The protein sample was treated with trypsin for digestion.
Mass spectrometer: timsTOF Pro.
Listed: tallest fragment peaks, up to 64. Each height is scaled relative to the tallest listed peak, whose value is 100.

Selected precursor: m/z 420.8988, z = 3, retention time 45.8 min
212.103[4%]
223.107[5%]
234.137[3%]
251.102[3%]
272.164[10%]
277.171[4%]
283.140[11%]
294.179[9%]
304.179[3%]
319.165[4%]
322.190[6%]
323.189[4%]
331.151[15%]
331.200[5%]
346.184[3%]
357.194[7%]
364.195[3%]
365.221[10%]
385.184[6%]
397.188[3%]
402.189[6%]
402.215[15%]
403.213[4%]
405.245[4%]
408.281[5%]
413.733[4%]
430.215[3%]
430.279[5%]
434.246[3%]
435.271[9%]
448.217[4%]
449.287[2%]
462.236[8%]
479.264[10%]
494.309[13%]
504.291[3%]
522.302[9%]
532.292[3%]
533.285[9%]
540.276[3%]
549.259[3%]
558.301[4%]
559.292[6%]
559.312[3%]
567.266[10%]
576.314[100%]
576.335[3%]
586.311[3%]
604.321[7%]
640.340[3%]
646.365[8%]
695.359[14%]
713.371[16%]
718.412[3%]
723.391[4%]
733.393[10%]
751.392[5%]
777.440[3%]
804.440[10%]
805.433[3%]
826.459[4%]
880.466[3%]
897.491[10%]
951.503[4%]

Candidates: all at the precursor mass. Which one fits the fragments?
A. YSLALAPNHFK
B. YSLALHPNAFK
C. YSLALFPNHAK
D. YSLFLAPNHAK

It's B: YSLALHPNAFK. In terms of matched b and y ions, the counts are 7 for A, 10 for B, 6 for C and 2 for D.

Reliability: 99%
Labelled peaks: internal-PN = 212.10; a2 = 223.11; b2 = 251.10; internal-PNA = 283.14; y2 = 294.18; internal-ALH = 322.19; y6^2 = 357.19; y3 = 365.22; y7^2 = 413.73; internal-LALH = 435.27; y4-NH3 = 462.24; y4 = 479.26; y5-NH3 = 559.29; y5 = 576.31; y6 = 713.37; y7 = 826.46; y8-NH3 = 880.47; y8 = 897.49